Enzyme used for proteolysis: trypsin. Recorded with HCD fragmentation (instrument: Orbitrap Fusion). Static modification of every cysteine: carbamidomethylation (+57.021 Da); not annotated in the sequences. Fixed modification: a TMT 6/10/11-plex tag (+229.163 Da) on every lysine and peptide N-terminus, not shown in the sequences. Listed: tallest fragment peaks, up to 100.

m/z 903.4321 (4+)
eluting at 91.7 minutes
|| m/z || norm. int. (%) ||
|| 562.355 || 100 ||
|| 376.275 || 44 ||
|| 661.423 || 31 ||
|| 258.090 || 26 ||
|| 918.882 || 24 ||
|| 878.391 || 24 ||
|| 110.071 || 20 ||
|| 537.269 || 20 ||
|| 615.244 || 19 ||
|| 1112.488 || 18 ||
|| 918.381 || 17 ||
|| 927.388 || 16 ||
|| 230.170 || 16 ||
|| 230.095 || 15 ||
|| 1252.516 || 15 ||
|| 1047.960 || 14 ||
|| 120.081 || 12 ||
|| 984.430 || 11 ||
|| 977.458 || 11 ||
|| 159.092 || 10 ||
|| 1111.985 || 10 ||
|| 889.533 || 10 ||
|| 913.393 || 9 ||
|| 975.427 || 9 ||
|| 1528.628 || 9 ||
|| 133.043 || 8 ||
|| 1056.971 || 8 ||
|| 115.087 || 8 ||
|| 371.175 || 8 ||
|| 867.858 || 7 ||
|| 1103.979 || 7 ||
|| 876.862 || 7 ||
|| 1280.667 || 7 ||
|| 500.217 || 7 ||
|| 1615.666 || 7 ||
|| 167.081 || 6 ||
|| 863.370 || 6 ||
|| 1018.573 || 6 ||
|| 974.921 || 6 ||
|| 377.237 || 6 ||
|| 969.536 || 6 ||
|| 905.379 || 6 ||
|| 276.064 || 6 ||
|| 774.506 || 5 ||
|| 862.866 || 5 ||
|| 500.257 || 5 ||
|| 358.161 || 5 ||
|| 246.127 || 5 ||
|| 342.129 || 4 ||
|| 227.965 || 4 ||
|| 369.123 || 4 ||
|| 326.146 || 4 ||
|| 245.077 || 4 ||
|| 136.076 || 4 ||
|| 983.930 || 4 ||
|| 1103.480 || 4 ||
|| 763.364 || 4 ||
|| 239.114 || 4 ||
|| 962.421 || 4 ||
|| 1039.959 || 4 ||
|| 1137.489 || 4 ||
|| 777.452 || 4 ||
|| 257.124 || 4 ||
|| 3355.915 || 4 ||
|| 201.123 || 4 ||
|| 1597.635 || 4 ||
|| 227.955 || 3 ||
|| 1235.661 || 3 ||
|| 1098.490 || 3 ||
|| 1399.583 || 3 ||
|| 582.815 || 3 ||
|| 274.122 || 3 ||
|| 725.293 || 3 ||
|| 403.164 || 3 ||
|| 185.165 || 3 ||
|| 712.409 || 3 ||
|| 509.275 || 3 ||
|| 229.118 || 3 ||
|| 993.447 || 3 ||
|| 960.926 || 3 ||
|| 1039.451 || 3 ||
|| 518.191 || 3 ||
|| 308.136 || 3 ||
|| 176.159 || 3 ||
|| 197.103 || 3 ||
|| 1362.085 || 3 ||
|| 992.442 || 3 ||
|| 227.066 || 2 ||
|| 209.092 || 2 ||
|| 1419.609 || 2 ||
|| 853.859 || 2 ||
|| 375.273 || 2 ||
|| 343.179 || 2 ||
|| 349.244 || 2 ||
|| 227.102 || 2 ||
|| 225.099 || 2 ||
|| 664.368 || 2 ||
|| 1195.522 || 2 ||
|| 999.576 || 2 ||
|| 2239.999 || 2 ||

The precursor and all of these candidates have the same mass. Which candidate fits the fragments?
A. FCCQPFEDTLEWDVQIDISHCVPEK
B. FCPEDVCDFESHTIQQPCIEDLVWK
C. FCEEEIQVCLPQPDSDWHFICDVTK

FCPEDVCDFESHTIQQPCIEDLVWK, listed as B. Matched b and y fragment ions: 3 for A, 21 for B and 3 for C.

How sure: 99%
Ion assignments:
ion	m/z
imm. H	110.071
imm. F	120.081
imm. C(cam)	133.043
imm. W	159.092
int. SH-CO	197.103
int. DL-CO	201.123
int. PE-H2O	209.092
int. SH	225.099
int. ED-H2O	227.066
int. PE	227.102
int. DL	229.118
int. CP-CO	230.095
intact tag	230.170
int. HT	239.114
int. ED	245.077
int. CI-CO	246.127
int. QQ	257.124
int. CP	258.090
int. CI	274.122
int. CD	276.064
int. SHT-H2O	308.136
int. SHT	326.146
int. PED	342.129
a(1)	349.244
int. IED	358.161
int. PCI	371.175
y(1)	376.275
b(1)	377.237
int. CIE	403.164
int. PCIE	500.217
a(2)	509.275
int. CIED	518.191
b(2)	537.269
y(2)	562.355
int. PCIED	615.244
y(3)	661.423
b(4)	763.364
y(4)	774.506
b(12)-H2O^2+	867.858
b(12)^2+	876.862
b(5)	878.391
y(5)	889.533
b(13)-H2O^2+	918.381
b(13)-H2O^2+ isotope	918.882
b(13)^2+	927.388
b(14)-H2O^2+	974.921
b(14)-H2O^2+ isotope	975.427
b(6)	977.458
b(14)^2+	983.930
y(6)	1018.573
b(15)-NH3^2+	1039.451
b(15)-NH3^2+ isotope	1039.959
b(15)^2+	1047.960
b(16)-NH3^2+	1103.480
b(16)-NH3^2+ isotope	1103.979
b(16)^2+	1111.985
b(16)^2+ isotope	1112.488
b(7)	1137.489
b(8)	1252.516
b(9)	1399.583
b(10)	1528.628
b(11)-H2O	1597.635
b(11)	1615.666